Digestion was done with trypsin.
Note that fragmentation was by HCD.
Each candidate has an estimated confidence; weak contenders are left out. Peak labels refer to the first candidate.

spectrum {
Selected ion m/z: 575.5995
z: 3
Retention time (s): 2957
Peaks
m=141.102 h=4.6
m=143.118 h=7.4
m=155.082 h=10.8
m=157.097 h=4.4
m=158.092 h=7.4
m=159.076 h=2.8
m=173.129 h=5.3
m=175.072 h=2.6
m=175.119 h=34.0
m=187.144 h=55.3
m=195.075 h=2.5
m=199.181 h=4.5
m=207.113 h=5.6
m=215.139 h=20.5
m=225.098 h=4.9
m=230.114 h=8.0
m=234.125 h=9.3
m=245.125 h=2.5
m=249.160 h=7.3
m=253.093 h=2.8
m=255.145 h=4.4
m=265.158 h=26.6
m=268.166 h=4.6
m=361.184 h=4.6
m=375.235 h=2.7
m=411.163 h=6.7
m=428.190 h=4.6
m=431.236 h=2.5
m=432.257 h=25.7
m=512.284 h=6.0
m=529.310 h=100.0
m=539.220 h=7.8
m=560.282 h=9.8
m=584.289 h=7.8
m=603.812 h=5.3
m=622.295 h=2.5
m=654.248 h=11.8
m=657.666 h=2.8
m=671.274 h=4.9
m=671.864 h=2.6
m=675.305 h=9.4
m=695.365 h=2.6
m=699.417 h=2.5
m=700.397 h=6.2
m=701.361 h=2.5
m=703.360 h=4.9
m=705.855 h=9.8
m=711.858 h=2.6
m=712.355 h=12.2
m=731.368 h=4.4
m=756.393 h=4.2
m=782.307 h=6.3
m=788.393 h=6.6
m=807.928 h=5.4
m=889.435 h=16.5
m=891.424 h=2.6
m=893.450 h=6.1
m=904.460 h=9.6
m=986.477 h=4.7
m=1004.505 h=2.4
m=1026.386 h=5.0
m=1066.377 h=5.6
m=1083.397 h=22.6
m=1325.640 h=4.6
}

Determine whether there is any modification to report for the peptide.
No modification to report.

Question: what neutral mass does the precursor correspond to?
1723.777 Da, obtained as 3 × (m/z − 1.00728).

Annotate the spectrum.
y1 +R (175.119); y3 +LS (375.235); y4 +G (432.257); y5 +P (529.310); y5++ (265.158); y7 +GI (699.417); b2 +SA (159.076); b4 +DH (411.163); b5 +Q (539.220); b6 +D (654.248); b7 +Q (782.307); b9 +ED (1026.386); b10 +G (1083.397); y1-NH3 (158.092); y2-NH3 (245.125); y5-NH3 (512.284); b10-NH3 (1066.377); int. PG (155.082); int. DH-CO (225.098); int. DH (253.093); int. GIP (268.166)

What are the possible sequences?
SADHQDQEDGIPGLSR [confident]
Apparently also in the isolation window: NFTLDEAGQR [z=2] - y4 (431.236); y5 (560.282); y6 (675.305); y7 (788.393); y8 (889.435)